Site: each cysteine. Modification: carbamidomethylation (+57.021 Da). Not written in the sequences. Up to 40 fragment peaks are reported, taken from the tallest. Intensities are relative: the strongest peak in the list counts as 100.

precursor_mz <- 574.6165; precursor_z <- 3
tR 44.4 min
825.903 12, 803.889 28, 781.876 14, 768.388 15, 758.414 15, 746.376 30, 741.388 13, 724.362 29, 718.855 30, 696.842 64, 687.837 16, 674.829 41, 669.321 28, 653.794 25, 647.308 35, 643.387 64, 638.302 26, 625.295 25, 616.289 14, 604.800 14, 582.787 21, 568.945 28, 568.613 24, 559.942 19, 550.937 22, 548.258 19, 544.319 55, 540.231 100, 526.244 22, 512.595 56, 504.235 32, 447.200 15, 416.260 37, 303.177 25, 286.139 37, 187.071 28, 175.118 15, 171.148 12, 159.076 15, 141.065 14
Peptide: not identified

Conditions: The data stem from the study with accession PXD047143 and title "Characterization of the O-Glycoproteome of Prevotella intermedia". organism=Prevotella intermedia ATCC 25611 = DSM 20706. The sample: strain: ATCC 25611. The protein sample was treated with trypsin for digestion. The mass spectrometer used for acquisition was Orbitrap Fusion Lumos.